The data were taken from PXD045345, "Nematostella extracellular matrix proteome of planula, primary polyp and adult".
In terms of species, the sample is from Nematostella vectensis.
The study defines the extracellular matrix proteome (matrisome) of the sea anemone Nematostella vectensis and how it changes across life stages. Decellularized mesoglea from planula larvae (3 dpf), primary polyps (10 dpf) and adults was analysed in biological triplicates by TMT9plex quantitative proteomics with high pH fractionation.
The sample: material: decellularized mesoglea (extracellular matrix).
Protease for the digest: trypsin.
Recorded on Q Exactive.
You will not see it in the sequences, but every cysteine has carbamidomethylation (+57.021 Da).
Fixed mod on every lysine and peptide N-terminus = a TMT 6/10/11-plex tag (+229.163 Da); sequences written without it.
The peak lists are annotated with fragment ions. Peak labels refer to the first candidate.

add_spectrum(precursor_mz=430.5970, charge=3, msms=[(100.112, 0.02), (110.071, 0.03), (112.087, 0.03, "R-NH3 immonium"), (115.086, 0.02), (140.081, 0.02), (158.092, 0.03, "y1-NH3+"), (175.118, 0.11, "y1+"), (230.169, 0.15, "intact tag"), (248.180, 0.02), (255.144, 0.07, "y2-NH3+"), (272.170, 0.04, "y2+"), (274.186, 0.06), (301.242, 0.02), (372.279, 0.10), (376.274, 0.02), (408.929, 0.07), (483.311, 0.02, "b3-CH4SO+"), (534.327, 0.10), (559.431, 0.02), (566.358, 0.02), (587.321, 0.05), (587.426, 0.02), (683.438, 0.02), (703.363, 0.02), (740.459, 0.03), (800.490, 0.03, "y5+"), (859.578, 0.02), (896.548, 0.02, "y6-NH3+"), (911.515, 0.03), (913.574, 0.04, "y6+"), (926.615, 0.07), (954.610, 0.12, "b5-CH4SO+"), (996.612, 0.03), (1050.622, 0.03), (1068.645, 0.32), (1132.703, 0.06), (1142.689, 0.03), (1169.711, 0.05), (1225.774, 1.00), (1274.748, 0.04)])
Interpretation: M[Oxidation]IGNKPR (confidence 90%)
Mods: oxidation on M1
Calculated monoisotopic mass: 1288.7691 Da
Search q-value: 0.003
From protein: Kazal-like domain-containing protein (NEMVEDRAFT_v1g205537, A7S1Y8)
Residues: 344-350
Precursor neutral mass: 1288.769 Da